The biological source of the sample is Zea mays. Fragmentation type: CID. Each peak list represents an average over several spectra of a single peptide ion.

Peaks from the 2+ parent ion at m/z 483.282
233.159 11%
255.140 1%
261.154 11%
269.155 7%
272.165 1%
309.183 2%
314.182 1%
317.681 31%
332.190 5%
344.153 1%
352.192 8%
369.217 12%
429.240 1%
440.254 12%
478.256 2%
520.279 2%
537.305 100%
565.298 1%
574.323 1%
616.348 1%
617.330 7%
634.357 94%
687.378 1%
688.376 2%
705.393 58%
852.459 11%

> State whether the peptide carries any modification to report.
No modifications to list.

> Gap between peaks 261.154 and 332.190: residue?
The match is alanine (A): gap 71.036, residue mass 71.037.

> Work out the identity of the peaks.
m/z 272.17: y2+
m/z 369.22: y3+
m/z 440.25: y4+
m/z 537.31: y5+
m/z 269.16: y5++
m/z 634.36: y6+
m/z 317.68: y6++
m/z 705.39: y7+
m/z 852.46: y8+
m/z 261.15: b2+
m/z 332.19: b3+
m/z 429.24: b4+
m/z 255.14: y2-NH3+
m/z 352.19: y3-NH3+
m/z 520.28: y5-NH3+
m/z 617.33: y6-NH3+
m/z 314.18: b3-H2O+
m/z 233.16: a2+

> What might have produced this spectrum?
LFAPPAPPR
Conf.: 99%

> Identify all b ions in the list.
b2, b3 and b4.

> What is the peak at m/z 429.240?
Assignment for m/z 429.240: b4+, i.e. the first 4 residues (LFAP), charge 1+.

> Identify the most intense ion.
The annotation at m/z 537.305 is y5+, which stands for the last 5 residues (PAPPR), charge 1+.